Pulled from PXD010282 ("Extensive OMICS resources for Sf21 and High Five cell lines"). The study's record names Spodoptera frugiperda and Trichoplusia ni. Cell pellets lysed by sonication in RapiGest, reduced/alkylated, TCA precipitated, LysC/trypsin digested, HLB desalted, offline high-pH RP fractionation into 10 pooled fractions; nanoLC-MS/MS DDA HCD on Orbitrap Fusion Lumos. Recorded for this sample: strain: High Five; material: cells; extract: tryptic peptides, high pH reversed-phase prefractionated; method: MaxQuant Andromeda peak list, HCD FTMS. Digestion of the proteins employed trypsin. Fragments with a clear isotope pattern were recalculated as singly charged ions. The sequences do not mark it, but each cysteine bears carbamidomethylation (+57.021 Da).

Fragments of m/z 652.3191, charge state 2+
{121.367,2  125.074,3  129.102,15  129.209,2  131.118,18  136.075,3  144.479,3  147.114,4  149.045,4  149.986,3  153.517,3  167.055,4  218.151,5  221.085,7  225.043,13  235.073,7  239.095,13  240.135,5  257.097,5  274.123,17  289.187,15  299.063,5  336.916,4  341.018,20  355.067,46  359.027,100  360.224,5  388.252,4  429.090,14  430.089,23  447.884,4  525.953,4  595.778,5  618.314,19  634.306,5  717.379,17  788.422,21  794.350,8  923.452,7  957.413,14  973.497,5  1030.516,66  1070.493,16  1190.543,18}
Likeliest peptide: ICGGQAVEEAAAK
Estimated confidence: very strong, 99%
Modified residues: only the fixed ones
Elemental formula: C53H90N16O20S
Monoisotopic mass: 1302.6238 Da
Bond coverage: 10 of 12
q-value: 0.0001
Measured neutral mass: 1302.624 Da
Peaks accounted for: 129.10 is y1-18 | 147.11 is y1 | 218.15 is y2 | 274.12 is b2 | 289.19 is y3 | 360.22 is y4 | 595.78 is y12^2 | 618.31 is y6 | 717.38 is y7 | 788.42 is y8 | 973.50 is y10 | 1030.52 is y11 | 1190.54 is y12